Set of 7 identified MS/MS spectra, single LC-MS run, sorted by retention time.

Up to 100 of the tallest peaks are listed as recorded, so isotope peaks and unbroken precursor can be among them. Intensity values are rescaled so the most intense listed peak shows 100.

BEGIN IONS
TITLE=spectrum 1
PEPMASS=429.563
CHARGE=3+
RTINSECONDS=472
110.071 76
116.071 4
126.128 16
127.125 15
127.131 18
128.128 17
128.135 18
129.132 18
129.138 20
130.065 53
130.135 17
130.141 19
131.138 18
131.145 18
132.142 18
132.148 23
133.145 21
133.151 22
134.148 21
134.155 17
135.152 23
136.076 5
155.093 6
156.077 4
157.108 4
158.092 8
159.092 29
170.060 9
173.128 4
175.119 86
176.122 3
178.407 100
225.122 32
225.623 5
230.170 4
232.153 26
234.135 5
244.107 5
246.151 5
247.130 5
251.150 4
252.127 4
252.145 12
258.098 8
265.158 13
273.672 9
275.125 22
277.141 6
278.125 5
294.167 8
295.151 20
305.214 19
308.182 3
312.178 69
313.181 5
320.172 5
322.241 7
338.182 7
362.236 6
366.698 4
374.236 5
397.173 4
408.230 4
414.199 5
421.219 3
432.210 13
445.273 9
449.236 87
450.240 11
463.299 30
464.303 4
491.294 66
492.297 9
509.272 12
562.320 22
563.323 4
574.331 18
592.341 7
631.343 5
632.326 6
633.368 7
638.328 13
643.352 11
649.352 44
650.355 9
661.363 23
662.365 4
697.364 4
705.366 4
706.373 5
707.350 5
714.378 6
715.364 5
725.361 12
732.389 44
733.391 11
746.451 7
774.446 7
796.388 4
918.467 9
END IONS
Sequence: (tmtpro)-WM(ox)SLHHR, probability 0.99
Assignments:
ion	m/z
Imm-H	110.071
reporter	126.128
reporter	127.125
reporter	127.131
reporter	128.128
reporter	128.135
reporter	129.132
reporter	129.138
reporter	130.135
reporter	130.141
reporter	131.138
reporter	131.145
reporter	132.142
reporter	132.148
reporter	133.145
reporter	133.151
reporter	134.148
reporter	134.155
reporter	135.152
y1-18	157.108
y1-17	158.092
Imm-W	159.092
y1	175.119
y1 13C	176.122
y3^2	225.122
y3^2 13C	225.623
int HH-28	247.130
int LH	251.150
int HH	275.125
y2-18	294.167
y2-17	295.151
tag ion	305.214
y2	312.178
y2 13C	313.181
int SLH-18	320.172
int SLH	338.182
prec-64^3	408.230
y3-17	432.210
y3	449.236
y3 13C	450.240
a1	463.299
a1 13C	464.303
b1	491.294
b1 13C	492.297
y4	562.320
y4 13C	563.323
b2-64	574.331
y5-18	631.343
y5-17	632.326
b2	638.328
y5	649.352
y5 13C	650.355
b3-64	661.363
b3-64 13C	662.365
a3	697.364
b3-18	707.350
b3	725.361
y6-64	732.389
y6-64 13C	733.391
b4-64	774.446
y6	796.388

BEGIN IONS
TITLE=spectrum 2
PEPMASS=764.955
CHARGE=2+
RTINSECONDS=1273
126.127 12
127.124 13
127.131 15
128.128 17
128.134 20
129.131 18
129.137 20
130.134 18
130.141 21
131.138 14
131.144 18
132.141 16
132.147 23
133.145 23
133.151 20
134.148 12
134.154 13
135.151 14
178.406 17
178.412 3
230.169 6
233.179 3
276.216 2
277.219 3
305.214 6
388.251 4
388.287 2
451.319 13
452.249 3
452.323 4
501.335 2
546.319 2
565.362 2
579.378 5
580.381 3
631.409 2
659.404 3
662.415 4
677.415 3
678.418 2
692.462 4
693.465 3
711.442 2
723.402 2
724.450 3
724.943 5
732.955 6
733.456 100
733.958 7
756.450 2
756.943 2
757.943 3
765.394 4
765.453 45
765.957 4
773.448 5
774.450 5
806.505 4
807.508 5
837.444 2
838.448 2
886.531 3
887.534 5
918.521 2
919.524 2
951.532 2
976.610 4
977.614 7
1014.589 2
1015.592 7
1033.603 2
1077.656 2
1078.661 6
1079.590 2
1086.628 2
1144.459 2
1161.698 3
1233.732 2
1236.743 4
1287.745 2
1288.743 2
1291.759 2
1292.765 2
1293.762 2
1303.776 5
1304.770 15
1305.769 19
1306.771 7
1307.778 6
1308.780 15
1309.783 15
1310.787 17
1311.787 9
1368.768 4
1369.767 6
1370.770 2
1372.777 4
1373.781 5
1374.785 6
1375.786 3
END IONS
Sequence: (tmtpro)-M(ox)TGLNLQK(tmtpro), probability 0.90
Assignments:
ion	m/z
reporter	126.127
reporter	127.124
reporter	127.131
reporter	128.128
reporter	128.134
reporter	129.131
reporter	129.137
reporter	130.134
reporter	130.141
reporter	131.138
reporter	131.144
reporter	132.141
reporter	132.147
reporter	133.145
reporter	133.151
reporter	134.148
reporter	134.154
reporter	135.151
tag ion	305.214
y1	451.319
b1	452.249
y1 13C	452.323
b3-64	546.319
y2	579.378
y2 13C	580.381
b4-64	659.404
y3	692.462
y3 13C	693.465
b4	723.402
prec-64^2	732.955
b5-64	773.448
b5-64 13C	774.450
y4	806.505
b5	837.444
b5 13C	838.448
b6-64	886.531
y6	976.610
b7-64	1014.589
y7	1077.656

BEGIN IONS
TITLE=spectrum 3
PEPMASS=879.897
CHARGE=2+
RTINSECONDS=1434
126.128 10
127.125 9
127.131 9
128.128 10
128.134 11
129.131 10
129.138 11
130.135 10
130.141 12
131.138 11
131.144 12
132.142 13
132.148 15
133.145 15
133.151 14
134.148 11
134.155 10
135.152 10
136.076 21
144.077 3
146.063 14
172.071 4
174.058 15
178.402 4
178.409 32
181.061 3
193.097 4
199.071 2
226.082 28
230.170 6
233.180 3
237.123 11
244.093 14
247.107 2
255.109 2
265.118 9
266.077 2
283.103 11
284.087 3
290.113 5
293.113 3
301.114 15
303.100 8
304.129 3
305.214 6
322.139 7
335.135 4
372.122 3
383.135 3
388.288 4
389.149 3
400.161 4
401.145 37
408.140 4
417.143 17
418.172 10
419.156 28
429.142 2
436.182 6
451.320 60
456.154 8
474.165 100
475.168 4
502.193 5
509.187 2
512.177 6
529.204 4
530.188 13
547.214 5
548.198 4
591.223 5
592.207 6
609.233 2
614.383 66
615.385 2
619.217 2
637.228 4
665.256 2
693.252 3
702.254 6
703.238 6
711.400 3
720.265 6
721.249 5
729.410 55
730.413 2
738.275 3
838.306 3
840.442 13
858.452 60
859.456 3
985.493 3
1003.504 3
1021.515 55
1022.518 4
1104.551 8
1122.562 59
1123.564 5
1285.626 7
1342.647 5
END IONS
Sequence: (ac)-MENGYTYEDYK(tmtpro), probability 0.99
Assignments:
ion	m/z
reporter	126.128
reporter	127.125
reporter	127.131
reporter	128.128
reporter	128.134
reporter	129.131
reporter	129.138
reporter	130.135
reporter	130.141
reporter	131.138
reporter	131.144
reporter	132.142
reporter	132.148
reporter	133.145
reporter	133.151
reporter	134.148
reporter	134.155
reporter	135.152
Imm-Y	136.076
int NG-28	144.077
a1	146.063
int NG	172.071
b1	174.058
int EN-18	226.082
int YT-28	237.123
int EN	244.093
int YT-18	247.107
int YT	265.118
int ENG-18	283.103
int YE	293.113
int ENG	301.114
b2	303.100
int GYT-18	304.129
tag ion	305.214
int GYT	322.139
int NGY	335.135
a3	389.149
int YED	408.140
b3	417.143
int NGYT	436.182
y1	451.320
b4-18	456.154
b4	474.165
b4 13C	475.168
int TYED	509.187
a5	609.233
y2	614.383
y2 13C	615.385
b5-18	619.217
b5	637.228
y3-18	711.400
b6-18	720.265
b6-17	721.249
y3	729.410
y3 13C	730.413
b6	738.275
y4-18	840.442
y4	858.452
y4 13C	859.456
y5-18	1003.504
y5	1021.515
y5 13C	1022.518
y6-18	1104.551
y6	1122.562
y6 13C	1123.564
y7	1285.626
y8	1342.647

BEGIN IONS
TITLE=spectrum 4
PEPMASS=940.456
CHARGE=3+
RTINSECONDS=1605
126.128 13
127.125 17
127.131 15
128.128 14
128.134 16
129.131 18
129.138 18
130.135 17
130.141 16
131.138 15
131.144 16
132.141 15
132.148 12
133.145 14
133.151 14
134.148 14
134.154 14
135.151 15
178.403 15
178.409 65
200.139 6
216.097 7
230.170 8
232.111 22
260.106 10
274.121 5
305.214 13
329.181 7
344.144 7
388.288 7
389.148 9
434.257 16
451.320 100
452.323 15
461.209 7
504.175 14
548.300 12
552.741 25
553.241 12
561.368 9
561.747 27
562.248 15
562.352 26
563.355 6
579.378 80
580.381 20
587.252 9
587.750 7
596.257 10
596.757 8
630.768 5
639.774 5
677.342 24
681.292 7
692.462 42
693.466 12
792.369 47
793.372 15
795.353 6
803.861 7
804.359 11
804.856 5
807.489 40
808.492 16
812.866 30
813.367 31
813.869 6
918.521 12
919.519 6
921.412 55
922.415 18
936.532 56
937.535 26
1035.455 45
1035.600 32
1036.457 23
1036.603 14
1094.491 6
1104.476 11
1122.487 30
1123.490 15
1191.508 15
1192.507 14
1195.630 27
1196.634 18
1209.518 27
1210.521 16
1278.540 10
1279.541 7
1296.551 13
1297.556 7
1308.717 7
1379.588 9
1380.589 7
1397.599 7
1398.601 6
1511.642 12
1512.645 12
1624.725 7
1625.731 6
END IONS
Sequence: (tmtpro)-ENEDENSSSTNLC(cam)VEDLQK(tmtpro), probability 0.99
Assignments:
ion	m/z
reporter	126.128
reporter	127.125
reporter	127.131
reporter	128.128
reporter	128.134
reporter	129.131
reporter	129.138
reporter	130.135
reporter	130.141
reporter	131.138
reporter	131.144
reporter	132.141
reporter	132.148
reporter	133.145
reporter	133.151
reporter	134.148
reporter	134.154
reporter	135.151
int TN	216.097
int C(cam)V-28	232.111
int C(cam)V	260.106
int LC(cam)	274.121
tag ion	305.214
int TNL	329.181
int VED	344.144
int C(cam)VE	389.148
b1	434.257
y1	451.320
y1 13C	452.323
int C(cam)VED	504.175
b2	548.300
y2-18	561.368
y2-17	562.352
y2-17 13C	563.355
y2	579.378
y2 13C	580.381
b3	677.342
y3	692.462
y3 13C	693.466
b4	792.369
b4 13C	793.372
y4	807.489
y4 13C	808.492
y5-18	918.521
y5-18 13C	919.519
b5	921.412
b5 13C	922.415
y5	936.532
y5 13C	937.535
b6	1035.455
y6	1035.600
b6 13C	1036.457
y6 13C	1036.603
a7	1094.491
b7-18	1104.476
b7	1122.487
b7 13C	1123.490
b8-18	1191.508
b8-18 13C	1192.507
y7	1195.630
y7 13C	1196.634
b8	1209.518
b8 13C	1210.521
b9-18	1278.540
b9-18 13C	1279.541
b9	1296.551
b9 13C	1297.556
y8	1308.717
b10-18	1379.588
b10-18 13C	1380.589
b10	1397.599
b10 13C	1398.601
b11	1511.642
b11 13C	1512.645
b12	1624.725
b12 13C	1625.731

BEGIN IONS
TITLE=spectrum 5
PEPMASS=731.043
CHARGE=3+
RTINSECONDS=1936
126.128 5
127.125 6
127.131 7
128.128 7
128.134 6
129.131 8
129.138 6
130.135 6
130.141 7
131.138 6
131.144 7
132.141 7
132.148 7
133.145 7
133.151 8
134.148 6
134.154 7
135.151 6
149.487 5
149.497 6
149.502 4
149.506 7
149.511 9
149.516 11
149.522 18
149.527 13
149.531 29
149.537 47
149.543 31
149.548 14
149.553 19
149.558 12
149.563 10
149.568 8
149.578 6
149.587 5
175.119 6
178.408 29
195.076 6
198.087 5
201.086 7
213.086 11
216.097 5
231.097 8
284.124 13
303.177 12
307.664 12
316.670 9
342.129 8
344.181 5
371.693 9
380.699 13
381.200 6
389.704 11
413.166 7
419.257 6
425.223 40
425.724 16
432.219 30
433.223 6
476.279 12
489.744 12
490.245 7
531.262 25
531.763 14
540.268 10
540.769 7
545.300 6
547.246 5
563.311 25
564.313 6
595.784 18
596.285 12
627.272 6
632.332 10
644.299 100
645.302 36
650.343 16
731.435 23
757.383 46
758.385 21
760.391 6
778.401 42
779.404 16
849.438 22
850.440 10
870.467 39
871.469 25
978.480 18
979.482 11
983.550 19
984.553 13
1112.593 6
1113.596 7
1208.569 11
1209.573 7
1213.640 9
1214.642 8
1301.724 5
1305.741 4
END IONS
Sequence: (tmtpro)-GGGSSQAETELLIPDEAGR, probability 0.99
Assignments:
ion	m/z
reporter	126.128
reporter	127.125
reporter	127.131
reporter	128.128
reporter	128.134
reporter	129.131
reporter	129.138
reporter	130.135
reporter	130.141
reporter	131.138
reporter	131.144
reporter	132.141
reporter	132.148
reporter	133.145
reporter	133.151
reporter	134.148
reporter	134.154
reporter	135.151
y1	175.119
int SQ-18	198.087
int AE	201.086
int PD	213.086
int SQ	216.097
int ET	231.097
y3	303.177
int PDE	342.129
int TEL	344.181
int PDEA	413.166
b2	419.257
y4	432.219
y4 13C	433.223
b3	476.279
b4-18	545.300
y5	547.246
b4	563.311
b4 13C	564.313
y6-17	627.272
b5-18	632.332
y6	644.299
y6 13C	645.302
b5	650.343
y7	757.383
y7 13C	758.385
b6-18	760.391
b6	778.401
b6 13C	779.404
b7	849.438
b7 13C	850.440
y8	870.467
y8 13C	871.469
b8	978.480
b8 13C	979.482
y9	983.550
y9 13C	984.553
y10	1112.593
y10 13C	1113.596
b10	1208.569
b10 13C	1209.573
y11	1213.640
y11 13C	1214.642

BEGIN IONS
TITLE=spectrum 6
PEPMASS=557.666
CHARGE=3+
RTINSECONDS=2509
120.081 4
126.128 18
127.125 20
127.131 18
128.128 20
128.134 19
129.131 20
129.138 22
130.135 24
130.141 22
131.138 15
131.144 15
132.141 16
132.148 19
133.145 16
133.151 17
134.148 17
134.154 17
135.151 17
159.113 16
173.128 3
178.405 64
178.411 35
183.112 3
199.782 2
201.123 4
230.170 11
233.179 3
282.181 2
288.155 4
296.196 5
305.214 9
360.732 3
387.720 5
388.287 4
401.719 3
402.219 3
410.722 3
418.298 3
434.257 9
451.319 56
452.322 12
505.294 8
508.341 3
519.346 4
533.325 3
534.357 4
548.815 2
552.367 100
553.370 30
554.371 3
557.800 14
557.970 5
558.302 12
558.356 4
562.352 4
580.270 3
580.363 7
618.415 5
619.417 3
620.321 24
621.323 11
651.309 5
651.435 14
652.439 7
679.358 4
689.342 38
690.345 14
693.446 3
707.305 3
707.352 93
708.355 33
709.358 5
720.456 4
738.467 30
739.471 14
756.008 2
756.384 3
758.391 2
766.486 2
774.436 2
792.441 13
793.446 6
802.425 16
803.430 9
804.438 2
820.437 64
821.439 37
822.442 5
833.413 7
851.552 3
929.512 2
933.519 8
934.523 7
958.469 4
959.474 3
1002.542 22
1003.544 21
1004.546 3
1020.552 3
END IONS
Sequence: (tmtpro)-EADSLLSVTK(tmtpro), probability 0.99
Assignments:
ion	m/z
reporter	126.128
reporter	127.125
reporter	127.131
reporter	128.128
reporter	128.134
reporter	129.131
reporter	129.138
reporter	130.135
reporter	130.141
reporter	131.138
reporter	131.144
reporter	132.141
reporter	132.148
reporter	133.145
reporter	133.151
reporter	134.148
reporter	134.154
reporter	135.151
int SL-28	173.128
int SL-18	183.112
int SL	201.123
int SVT	288.155
tag ion	305.214
y4-18^2	360.732
b1	434.257
y1	451.319
y1 13C	452.322
b2	505.294
y2-18	534.357
y2	552.367
y2 13C	553.370
y2 13C2	554.371
b3	620.321
b3 13C	621.323
y3	651.435
y3 13C	652.439
a4	679.358
b4-18	689.342
b4-18 13C	690.345
b4	707.352
b4 13C	708.355
b4 13C2	709.358
y4-18	720.456
y4	738.467
y4 13C	739.471
a5	792.441
a5 13C	793.446
b5-18	802.425
b5-18 13C	803.430
b5-18 13C2	804.438
b5	820.437
b5 13C	821.439
b5 13C2	822.442
y5	851.552
b6	933.519
b6 13C	934.523
b7-18	1002.542
b7-18 13C	1003.544
b7-18 13C2	1004.546
b7	1020.552

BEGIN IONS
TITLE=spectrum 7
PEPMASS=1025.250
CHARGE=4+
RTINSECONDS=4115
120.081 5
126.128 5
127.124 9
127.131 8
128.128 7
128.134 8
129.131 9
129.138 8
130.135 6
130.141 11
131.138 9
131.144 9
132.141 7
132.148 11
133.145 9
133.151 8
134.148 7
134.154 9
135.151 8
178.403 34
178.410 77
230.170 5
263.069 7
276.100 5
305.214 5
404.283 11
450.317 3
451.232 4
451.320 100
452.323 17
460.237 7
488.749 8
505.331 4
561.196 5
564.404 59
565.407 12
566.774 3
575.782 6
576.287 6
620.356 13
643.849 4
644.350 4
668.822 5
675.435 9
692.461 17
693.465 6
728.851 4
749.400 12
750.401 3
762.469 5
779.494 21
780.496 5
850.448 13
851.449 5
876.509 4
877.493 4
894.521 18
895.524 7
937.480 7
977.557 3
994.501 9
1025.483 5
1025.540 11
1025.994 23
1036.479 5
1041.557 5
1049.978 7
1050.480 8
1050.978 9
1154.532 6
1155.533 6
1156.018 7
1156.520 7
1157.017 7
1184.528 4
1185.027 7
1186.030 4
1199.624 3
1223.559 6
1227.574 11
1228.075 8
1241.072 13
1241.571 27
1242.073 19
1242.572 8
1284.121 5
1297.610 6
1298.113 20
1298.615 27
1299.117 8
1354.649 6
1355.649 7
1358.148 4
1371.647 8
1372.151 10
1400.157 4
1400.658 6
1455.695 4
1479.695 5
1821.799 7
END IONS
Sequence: (tmtpro)-VTDETSGC(cam)SLTC(cam)AQFHPDGLIFGTGTM(ox)DSQIK(tmtpro), probability 0.99
Assignments:
ion	m/z
Imm-F	120.081
reporter	126.128
reporter	127.124
reporter	127.131
reporter	128.128
reporter	128.134
reporter	129.131
reporter	129.138
reporter	130.135
reporter	130.141
reporter	131.138
reporter	131.144
reporter	132.141
reporter	132.148
reporter	133.145
reporter	133.151
reporter	134.148
reporter	134.154
reporter	135.151
int M(ox)D	263.069
tag ion	305.214
b1	404.283
y1	451.320
y1 13C	452.323
b2	505.331
y2	564.404
y2 13C	565.407
b3	620.356
y3-17	675.435
y3	692.461
y3 13C	693.465
b4	749.400
b4 13C	750.401
y4-17	762.469
y4	779.494
y4 13C	780.496
b5	850.448
b5 13C	851.449
y5-18	876.509
y5-17	877.493
y5	894.521
y5 13C	895.524
b6	937.480
y6-64	977.557
b7	994.501
y6	1041.557
b16^2	1049.978
b16^2 13C	1050.480
b16^2 13C2	1050.978
b8	1154.532
b8 13C	1155.533
b18^2	1156.018
b18^2 13C	1156.520
b18^2 13C2	1157.017
b19^2	1184.528
b19^2 13C	1185.027
y8	1199.624
b9-18	1223.559
b20^2	1241.072
b9	1241.571
b9 13C	1242.572
b21^2	1297.610
b10	1354.649
b10 13C	1355.649
b11	1455.695

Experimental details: Material from Homo sapiens was analysed. Peptides were produced with trypsin as the protease. MS instrument: Orbitrap Fusion Lumos | fragmentation: HCD.